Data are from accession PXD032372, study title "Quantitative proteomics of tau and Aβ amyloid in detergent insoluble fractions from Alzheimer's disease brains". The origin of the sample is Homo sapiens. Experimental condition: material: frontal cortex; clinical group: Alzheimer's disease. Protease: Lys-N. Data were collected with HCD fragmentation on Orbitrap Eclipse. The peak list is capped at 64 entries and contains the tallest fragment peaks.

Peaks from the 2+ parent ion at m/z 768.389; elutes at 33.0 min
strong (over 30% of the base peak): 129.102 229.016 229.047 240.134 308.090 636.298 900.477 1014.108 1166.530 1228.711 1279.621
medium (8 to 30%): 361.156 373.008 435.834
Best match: KQLSESQVKSLC[Carbamidomethyl]E, 90%
Modifications: carbamidomethylation on C12
Theoretical neutral mass: 1534.7661 Da
Intensity explained: 58%
Cleavages seen: 4 of 12
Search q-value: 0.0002
Fragment ions:
| m/z | ion |
|---|---|
| 240.134 | b_2-NH3 |
| 308.090 | y_2 |
| 361.156 | internal SLC[Carbamidomethyl] |
| 636.298 | y_5 |
| 900.477 | b_8 |
| 1166.530 | y_10 |
| 1228.711 | b_11 |
| 1279.621 | y_11 |